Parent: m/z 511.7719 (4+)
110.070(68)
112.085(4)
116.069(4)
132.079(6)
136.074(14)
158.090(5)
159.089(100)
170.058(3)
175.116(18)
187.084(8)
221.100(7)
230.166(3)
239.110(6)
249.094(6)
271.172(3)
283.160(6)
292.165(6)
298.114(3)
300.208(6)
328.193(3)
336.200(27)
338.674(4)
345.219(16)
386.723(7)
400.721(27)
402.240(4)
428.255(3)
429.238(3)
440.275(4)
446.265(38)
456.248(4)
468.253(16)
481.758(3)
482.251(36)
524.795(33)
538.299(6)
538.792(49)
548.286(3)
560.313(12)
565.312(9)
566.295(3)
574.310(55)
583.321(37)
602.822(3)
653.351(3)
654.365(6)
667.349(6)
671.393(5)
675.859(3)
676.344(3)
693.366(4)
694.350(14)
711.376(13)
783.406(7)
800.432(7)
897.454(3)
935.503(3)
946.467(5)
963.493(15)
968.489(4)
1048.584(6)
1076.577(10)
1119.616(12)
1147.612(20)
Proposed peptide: [TMT6plex]-ARVDEYLAWQHTGLR 0.99
Modified residues: a TMT 6/10/11-plex tag on the N-terminus
Molecular formula: C89[13C]4H143N26[15N]O25
Intensity explained: 83%
Bond coverage: 10 of 14
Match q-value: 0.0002
Species: Mus musculus
Annotation: 110.070 imm(H) | 112.085 imm(R-NH3) | 136.074 imm(Y) | 158.090 y1-NH3 | 159.089 imm(W) | 175.116 y1 | 221.100 int(HT-H2O) | 230.166 intact tag | 239.110 int(HT) | 271.172 y2-NH3 | 283.160 y5-H2O++ | 292.165 y5++ | 328.193 y3-NH3 | 336.200 b4++ | 345.219 y3 | 400.721 b5++ | 428.255 y4-H2O | 429.238 y4-NH3 | 440.275 b2-NH3 | 446.265 y4 | 482.251 b6++ | 538.792 b7++ | 565.312 y5-H2O | 566.295 y5-NH3 | 574.310 b8++ | 583.321 y5 | 654.365 b4-NH3 | 667.349 b9++ | 671.393 b4 | 693.366 y6-H2O | 694.350 y6-NH3 | 711.376 y6 | 783.406 b5-NH3 | 800.432 b5 | 897.454 y7 | 935.503 a6 | 946.467 b6-NH3 | 963.493 b6 | 968.489 y8 | 1048.584 a7 | 1076.577 b7 | 1119.616 a8 | 1147.612 b8

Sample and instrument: The specimen is from Mus musculus. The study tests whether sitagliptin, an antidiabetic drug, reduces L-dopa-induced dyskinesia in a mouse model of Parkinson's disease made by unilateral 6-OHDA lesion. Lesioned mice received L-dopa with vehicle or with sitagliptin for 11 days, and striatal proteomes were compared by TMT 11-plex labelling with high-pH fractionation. Conditions of this sample: run type: fraction series; material: striatum; mixed conditions: vehicle + L-dopa and sitagliptin + L-dopa; fraction: fraction 07. Proteolytic enzyme: trypsin. The instrument in this experiment was Orbitrap Exploris 240; ions were fragmented by HCD.